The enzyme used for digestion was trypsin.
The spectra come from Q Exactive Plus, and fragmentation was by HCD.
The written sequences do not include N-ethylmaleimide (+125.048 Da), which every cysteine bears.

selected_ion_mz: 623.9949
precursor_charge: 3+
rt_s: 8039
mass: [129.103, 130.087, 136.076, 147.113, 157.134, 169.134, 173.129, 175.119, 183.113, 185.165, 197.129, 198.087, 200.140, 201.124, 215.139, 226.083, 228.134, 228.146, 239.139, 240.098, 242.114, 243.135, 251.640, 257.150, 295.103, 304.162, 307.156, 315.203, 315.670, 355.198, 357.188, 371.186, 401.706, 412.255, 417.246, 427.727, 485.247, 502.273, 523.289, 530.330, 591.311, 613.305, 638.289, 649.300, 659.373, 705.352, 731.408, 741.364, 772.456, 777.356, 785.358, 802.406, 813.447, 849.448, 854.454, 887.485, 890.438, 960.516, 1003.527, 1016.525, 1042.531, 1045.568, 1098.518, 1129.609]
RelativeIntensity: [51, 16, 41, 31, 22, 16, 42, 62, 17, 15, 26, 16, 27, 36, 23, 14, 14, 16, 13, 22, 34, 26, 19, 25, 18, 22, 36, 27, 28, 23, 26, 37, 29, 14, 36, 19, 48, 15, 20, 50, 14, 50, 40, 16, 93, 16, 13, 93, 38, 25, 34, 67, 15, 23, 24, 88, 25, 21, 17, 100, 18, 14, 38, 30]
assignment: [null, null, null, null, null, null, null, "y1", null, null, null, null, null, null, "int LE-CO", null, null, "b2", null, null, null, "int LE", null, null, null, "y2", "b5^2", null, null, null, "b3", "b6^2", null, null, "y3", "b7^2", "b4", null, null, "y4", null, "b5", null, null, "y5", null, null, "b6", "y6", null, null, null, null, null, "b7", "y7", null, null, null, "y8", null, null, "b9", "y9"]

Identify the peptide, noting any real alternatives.
RAEQQQLEDIELLER (0.99)

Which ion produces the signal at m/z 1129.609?
m/z 1129.609 is identified as y9, representing the last 9 residues (LEDIELLER), charge 1+.

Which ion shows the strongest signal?
For m/z 1016.525, the assignment is y8: the last 8 residues (EDIELLER), charge 1+.

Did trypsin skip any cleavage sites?
Yes: after R1 (1 in all).